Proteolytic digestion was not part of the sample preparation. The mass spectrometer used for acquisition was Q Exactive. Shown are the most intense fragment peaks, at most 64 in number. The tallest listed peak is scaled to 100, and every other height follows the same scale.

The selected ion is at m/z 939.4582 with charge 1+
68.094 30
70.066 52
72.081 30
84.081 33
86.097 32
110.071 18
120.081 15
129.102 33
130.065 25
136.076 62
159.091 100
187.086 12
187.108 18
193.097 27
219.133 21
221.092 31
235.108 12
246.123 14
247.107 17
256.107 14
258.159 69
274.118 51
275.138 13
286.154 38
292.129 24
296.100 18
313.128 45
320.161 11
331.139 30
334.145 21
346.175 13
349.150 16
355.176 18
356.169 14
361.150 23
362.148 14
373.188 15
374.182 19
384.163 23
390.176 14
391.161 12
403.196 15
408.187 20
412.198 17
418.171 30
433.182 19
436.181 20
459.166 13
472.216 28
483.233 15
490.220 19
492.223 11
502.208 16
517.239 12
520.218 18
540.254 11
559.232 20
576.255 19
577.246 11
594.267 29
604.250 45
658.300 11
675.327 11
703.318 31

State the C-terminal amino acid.
That is leucine or isoleucine (L/I).

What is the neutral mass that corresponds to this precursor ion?
Applying (m/z − 1.00728) × 1 yields 938.451 Da.

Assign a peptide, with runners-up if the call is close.
GYAGSWVSI
Confidence: 99%
Other candidates: none

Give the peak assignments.
72.081  V immonium
86.097  L/I immonium
136.076  Y immonium
159.091  W immonium
193.097  a2
219.133  y2
221.092  b2
292.129  b3
331.139  b4-18
349.150  b4
355.176  internal SWV-18
373.188  internal SWV
408.187  a5
418.171  b5-18
436.181  b5
604.250  b6-18
703.318  b7-18

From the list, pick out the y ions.
y2.

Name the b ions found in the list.
b2, b3, b4 and b5.